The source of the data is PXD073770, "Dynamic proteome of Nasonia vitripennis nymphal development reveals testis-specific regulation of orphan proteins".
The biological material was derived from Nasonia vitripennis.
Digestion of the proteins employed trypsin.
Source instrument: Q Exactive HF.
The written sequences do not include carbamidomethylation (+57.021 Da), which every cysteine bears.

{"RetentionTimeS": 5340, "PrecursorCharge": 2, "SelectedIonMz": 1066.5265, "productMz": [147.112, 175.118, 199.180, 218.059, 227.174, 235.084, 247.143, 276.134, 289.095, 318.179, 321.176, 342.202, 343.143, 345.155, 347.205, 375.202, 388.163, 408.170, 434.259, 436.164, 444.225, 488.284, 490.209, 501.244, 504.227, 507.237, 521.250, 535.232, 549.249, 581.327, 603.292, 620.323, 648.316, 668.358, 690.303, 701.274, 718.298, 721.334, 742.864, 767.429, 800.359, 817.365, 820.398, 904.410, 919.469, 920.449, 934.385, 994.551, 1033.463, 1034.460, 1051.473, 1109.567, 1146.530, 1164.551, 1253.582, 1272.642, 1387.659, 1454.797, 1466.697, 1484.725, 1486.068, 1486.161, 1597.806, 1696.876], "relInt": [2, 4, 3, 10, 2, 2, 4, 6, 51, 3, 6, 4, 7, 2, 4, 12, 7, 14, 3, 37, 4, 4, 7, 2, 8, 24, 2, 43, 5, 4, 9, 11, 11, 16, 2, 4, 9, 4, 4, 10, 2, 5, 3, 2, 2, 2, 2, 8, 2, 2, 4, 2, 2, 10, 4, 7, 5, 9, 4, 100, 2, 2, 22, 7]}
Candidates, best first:
1) CGAFVIPDYDNIVSFISSK, very high
PTMs: only the fixed ones; Theoretical neutral mass: 2131.0296 Da; Error: +4.2 ppm; Matched intensity: 75%; Bonds covered: 14 of 18; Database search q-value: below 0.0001; Precursor neutral mass: 2131.038 Da; Order not shown by the fragments: C1-G2, Y9-D10, N11-I12
Fragment annotation: 147.112 [y1], 218.059 [b2], 247.143 [int(FV)], 276.134 [int(GAF)], 289.095 [b3], 318.179 [int(AFV)], 321.176 [y3], 375.202 [int(GAFV)], 408.170 [a4], 434.259 [y4], 436.164 [b4], 507.237 [a5], 535.232 [b5], 581.327 [y5], 620.323 [a6], 648.316 [b6], 668.358 [y6], 718.298 [int(PDYDNI)], 742.864 [y13^2], 767.429 [y7], 994.551 [y9], 1272.642 [y11], 1387.659 [y12], 1484.725 [y13], 1597.806 [y14], 1696.876 [y15]